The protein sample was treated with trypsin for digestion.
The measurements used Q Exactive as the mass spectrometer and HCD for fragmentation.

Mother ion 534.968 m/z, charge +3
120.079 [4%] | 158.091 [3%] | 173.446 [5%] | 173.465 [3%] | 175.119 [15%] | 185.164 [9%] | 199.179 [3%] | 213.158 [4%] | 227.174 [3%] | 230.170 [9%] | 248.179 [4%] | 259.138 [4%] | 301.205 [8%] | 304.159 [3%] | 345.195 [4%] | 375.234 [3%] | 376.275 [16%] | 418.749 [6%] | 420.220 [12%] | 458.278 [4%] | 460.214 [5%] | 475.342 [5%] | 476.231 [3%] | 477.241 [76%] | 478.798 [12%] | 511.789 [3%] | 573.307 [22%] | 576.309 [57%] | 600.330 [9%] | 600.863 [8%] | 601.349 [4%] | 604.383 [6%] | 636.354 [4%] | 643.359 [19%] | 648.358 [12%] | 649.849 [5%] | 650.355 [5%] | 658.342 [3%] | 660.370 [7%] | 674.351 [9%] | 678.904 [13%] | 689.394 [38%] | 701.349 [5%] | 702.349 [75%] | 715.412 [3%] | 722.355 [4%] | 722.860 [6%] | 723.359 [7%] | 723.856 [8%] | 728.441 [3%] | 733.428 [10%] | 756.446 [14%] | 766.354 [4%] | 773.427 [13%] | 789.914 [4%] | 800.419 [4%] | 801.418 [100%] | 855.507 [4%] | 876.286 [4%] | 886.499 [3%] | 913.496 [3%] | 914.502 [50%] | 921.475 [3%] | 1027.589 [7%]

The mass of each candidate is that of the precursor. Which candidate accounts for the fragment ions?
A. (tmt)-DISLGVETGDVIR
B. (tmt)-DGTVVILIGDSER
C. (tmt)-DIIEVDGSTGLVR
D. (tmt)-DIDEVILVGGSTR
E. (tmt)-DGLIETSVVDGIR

D
Matched b and y ions stand at 6 for A, 4 for B, 6 for C, 12 for D and 3 for E.

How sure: 99%
Matched peaks:
ion	m/z
b5	801.418
y5	477.241
b4	702.349
y6	576.309
b6	914.502
y7	689.394
b3	573.307
y1	175.119
a5	773.427
y4	420.220
a4	674.351
tag ion	230.170
int. VI-CO	185.164
b7	1027.589
y5-NH3	460.214
b2	458.278
y2-NH3	259.138
int. VI	213.158
b1	345.195
y1-NH3	158.091
int. IL-CO	199.179
int. IL	227.174